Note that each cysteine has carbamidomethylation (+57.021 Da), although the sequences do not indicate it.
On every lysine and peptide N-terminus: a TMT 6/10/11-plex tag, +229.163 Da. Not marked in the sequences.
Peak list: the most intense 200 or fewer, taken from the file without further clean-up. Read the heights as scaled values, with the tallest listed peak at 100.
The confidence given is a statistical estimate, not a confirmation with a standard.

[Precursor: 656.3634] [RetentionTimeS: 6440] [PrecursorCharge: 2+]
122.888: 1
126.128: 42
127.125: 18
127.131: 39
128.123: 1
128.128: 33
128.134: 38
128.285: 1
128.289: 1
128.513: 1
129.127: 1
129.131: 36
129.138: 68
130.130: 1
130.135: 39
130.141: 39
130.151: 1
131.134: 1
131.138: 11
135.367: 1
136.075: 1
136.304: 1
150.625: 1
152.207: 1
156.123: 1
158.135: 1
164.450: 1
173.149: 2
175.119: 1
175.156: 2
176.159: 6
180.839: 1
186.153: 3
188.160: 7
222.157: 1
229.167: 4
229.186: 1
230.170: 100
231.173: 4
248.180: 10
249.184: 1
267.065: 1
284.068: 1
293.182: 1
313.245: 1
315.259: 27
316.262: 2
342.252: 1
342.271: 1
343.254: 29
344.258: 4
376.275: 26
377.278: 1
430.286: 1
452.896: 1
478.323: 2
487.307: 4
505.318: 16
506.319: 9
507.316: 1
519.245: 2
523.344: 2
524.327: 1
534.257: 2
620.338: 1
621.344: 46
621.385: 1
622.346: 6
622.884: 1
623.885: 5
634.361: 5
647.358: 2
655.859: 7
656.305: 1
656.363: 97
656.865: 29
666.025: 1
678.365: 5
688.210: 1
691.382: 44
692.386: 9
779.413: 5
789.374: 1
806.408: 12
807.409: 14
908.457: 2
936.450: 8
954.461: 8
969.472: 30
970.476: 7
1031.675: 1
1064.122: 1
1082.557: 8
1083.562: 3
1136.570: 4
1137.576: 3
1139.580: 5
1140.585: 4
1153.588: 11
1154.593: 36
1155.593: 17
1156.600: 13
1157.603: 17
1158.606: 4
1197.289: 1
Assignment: IYDGEEK
Est. probability: 0.99
Other possibilities: n/a
PTMs: only the fixed ones; Calculated monoisotopic mass: 1310.7124 Da; Precursor mass error: -0.1 ppm; Bonds covered: 6 of 6; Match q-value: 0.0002; Source protein: Vacuolar protein-sorting-associated protein 36 (VPS36, Q86VN1); Position in protein: 26-32; Species: Homo sapiens; Order taken from the database: none
Peak annotations:
| m/z | ion |
|---|---|
| 126.128 | reporter |
| 127.125 | reporter |
| 127.131 | reporter |
| 128.123 | reporter |
| 128.128 | reporter |
| 128.134 | reporter |
| 129.127 | reporter |
| 129.131 | reporter |
| 129.138 | reporter |
| 130.130 | reporter |
| 130.135 | reporter |
| 130.141 | reporter |
| 131.134 | reporter |
| 131.138 | reporter |
| 136.075 | imm(Y) |
| 230.170 | intact tag |
| 231.173 | intact tag 13C |
| 315.259 | a1 |
| 316.262 | a1 13C |
| 343.254 | b1 |
| 344.258 | b1 13C |
| 376.275 | y1 |
| 377.278 | y1 13C |
| 478.323 | a2 |
| 487.307 | y2-H2O |
| 505.318 | y2 |
| 506.319 | y2 13C |
| 621.344 | b3 |
| 622.346 | b3 13C |
| 634.361 | y3 |
| 647.358 | prec-H2O^2+ |
| 656.363 | prec^2+ |
| 656.865 | prec^2+ 13C |
| 678.365 | b4 |
| 691.382 | y4 |
| 692.386 | y4 13C |
| 779.413 | a5 |
| 806.408 | y5 |
| 807.409 | b5 |
| 908.457 | a6 |
| 936.450 | b6 |
| 969.472 | y6 |
| 970.476 | y6 13C |

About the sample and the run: Sample organism: Homo sapiens. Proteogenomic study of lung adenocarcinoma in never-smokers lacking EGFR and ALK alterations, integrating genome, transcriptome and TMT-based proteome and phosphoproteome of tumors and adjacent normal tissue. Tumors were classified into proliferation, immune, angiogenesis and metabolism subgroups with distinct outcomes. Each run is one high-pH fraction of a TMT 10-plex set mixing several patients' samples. Sample details: material: lung tissue; clinical group: never-smoker lung adenocarcinoma without EGFR or ALK alteration; extract: tryptic peptides, high-pH reversed-phase fraction, global proteome; fraction: 4. Protein cleavage by trypsin. MS/MS on Q Exactive, fragmentation by HCD.